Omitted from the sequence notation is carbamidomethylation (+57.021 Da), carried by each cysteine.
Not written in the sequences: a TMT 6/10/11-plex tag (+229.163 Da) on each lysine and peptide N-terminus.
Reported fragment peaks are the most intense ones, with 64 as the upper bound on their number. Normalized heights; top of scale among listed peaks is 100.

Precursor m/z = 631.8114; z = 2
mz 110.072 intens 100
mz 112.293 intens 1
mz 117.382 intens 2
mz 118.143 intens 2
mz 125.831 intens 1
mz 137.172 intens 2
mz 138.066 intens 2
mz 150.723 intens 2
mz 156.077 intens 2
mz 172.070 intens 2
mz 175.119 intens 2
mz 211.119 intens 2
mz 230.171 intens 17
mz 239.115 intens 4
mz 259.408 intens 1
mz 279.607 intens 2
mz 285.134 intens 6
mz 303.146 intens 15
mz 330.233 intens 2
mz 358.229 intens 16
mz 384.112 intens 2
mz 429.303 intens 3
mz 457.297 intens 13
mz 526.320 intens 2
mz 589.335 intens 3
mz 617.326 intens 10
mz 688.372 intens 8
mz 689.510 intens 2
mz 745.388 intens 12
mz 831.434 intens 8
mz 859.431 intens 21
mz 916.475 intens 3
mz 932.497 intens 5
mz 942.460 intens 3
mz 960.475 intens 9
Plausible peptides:
  QVCAGNTHF (99%)
Molecular formula: C51[13C]4H84N15[15N]O16S
Theoretical neutral mass: 1261.6076 Da
Neutral mass: 1261.608 Da
Order taken from the database: H8-F9
Peak assignments:
mz 110.072 intens 100 = immonium H
mz 112.293 intens 1 = ?
mz 117.382 intens 2 = ?
mz 118.143 intens 2 = ?
mz 125.831 intens 1 = ?
mz 137.172 intens 2 = ?
mz 138.066 intens 2 = ?
mz 150.723 intens 2 = ?
mz 156.077 intens 2 = ?
mz 172.070 intens 2 = int. GN
mz 175.119 intens 2 = ?
mz 211.119 intens 2 = int. TH-28
mz 230.171 intens 17 = whole tag
mz 239.115 intens 4 = int. TH
mz 259.408 intens 1 = ?
mz 279.607 intens 2 = ?
mz 285.134 intens 6 = y2-18
mz 303.146 intens 15 = y2
mz 330.233 intens 2 = a1
mz 358.229 intens 16 = b1
mz 384.112 intens 2 = ?
mz 429.303 intens 3 = a2
mz 457.297 intens 13 = b2
mz 526.320 intens 2 = ?
mz 589.335 intens 3 = a3
mz 617.326 intens 10 = b3
mz 688.372 intens 8 = b4
mz 689.510 intens 2 = ?
mz 745.388 intens 12 = b5
mz 831.434 intens 8 = a6
mz 859.431 intens 21 = b6
mz 916.475 intens 3 = ?
mz 932.497 intens 5 = ?
mz 942.460 intens 3 = b7-18
mz 960.475 intens 9 = b7

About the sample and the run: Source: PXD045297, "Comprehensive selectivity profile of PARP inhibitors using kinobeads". This sample is of Homo sapiens origin. Sample details: material: lysate mix of HEK293, K-562, HepG2 cells and placenta; method: kinobeads pull-down, TMT labelled. Proteolysis: trypsin.